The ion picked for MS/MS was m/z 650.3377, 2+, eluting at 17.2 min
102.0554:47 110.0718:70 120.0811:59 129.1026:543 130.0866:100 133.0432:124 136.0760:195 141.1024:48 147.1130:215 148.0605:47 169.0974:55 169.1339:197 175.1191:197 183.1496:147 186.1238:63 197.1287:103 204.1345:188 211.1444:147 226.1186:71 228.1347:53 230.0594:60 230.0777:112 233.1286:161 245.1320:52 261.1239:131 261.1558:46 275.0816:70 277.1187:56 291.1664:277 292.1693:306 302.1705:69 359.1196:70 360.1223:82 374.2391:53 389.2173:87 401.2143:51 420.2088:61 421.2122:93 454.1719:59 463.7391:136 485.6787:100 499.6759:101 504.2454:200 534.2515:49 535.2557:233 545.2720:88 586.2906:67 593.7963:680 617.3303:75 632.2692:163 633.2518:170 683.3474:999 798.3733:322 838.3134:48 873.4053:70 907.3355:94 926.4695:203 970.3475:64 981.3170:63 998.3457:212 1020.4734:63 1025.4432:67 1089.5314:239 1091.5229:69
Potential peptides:
  IPYKDPANPER, 0.99
Modifications: none; Calculated monoisotopic mass: 1298.6619 Da; Precursor neutral mass: 1298.661 Da
Explained peaks: 175.1191 -> y1, 401.2143 -> y3, 586.2906 -> y5, 683.3474 -> y6, 798.3733 -> y7, 926.4695 -> y8, 463.7391 -> y8^2+, 1089.5314 -> y9, 545.2720 -> y9^2+, 593.7963 -> y10^2+, 211.1444 -> b2, 617.3303 -> b5, 183.1496 -> a2, 389.2173 -> internal PYK, 504.2454 -> internal PYKD, 102.0554 -> imm. E, 136.0760 -> imm. Y

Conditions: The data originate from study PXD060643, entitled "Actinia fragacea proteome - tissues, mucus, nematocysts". The sample was taken from Actinia fragacea. The sample: extract: SDT buffer protein extract, trypsin digest. Protein digestion was performed with trypsin. Note that the data were acquired on Q Exactive HF with HCD fragmentation.